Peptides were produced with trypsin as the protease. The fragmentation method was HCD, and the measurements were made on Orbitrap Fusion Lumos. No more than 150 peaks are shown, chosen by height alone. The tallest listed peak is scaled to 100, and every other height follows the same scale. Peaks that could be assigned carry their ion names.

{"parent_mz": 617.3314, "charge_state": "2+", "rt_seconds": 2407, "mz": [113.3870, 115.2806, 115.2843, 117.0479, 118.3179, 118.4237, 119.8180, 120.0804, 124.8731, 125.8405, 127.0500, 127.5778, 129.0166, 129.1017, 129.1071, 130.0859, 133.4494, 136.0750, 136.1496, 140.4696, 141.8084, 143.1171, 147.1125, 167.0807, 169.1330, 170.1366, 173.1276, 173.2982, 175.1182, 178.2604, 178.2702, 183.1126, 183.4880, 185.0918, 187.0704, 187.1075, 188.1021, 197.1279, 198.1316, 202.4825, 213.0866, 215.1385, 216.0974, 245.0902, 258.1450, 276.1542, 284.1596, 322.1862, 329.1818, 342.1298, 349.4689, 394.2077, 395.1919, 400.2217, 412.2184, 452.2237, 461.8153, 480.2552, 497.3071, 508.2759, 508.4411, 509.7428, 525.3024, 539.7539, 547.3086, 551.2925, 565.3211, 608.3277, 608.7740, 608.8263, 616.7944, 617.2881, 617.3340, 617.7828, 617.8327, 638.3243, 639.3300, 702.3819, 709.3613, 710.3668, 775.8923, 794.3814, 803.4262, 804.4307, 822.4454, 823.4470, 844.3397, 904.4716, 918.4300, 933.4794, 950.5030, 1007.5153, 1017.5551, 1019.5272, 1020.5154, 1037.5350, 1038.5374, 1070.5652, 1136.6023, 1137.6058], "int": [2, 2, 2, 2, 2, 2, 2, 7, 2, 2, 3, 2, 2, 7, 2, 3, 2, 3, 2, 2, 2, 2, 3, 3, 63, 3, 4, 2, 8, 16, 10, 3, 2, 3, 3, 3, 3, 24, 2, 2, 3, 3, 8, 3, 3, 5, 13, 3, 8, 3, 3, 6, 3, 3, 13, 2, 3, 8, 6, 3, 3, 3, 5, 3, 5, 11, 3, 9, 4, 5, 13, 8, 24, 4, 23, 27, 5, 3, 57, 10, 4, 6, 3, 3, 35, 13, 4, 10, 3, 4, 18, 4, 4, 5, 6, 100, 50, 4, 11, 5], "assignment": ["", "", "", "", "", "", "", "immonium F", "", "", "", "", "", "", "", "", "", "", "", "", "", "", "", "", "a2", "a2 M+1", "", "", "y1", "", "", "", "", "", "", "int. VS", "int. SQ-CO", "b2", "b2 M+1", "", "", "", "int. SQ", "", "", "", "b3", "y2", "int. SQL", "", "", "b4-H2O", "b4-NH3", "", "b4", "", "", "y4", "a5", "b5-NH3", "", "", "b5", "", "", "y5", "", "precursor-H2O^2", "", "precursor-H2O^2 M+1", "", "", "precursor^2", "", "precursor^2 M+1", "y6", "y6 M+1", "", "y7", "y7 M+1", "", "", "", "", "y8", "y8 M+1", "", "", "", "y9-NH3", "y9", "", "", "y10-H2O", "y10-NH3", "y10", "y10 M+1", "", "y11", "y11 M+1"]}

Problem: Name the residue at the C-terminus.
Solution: Arginine, written R.

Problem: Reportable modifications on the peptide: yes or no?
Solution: No modification to report.

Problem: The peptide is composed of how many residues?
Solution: 12 residues long.

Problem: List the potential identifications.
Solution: PVSQLASAGTFR, probability 99%

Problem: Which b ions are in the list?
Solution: b2, b3, b4 and b5.

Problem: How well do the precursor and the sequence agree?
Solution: The calculated value is m/z 617.3329, and the resulting error is -2.5 ppm.